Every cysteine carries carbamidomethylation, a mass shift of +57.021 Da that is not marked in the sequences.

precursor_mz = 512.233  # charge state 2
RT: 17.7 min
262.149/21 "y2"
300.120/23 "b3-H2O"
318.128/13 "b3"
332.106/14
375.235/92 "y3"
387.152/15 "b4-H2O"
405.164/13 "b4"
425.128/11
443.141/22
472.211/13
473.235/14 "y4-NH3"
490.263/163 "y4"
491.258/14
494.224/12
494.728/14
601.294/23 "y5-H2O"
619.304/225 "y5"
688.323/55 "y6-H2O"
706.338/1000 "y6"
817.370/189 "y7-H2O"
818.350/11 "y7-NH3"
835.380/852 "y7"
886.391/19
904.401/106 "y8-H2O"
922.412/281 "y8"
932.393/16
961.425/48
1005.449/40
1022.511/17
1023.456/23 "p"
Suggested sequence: TSESEDLSR (0.99)
Mods: none | Calculated mass: 1022.4516 Da | Cleavages seen: 7 of 8 | Order not shown by the fragments: S8-R9

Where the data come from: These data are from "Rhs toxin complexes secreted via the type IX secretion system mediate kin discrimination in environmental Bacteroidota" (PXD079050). Sample origin: Chryseobacterium nematophagum. The sample: material: culture supernatant (secreted proteins); time: overnight culture; extract: TCA precipitation. The digestion used trypsin. The mass spectrometer used for acquisition was timsTOF HT.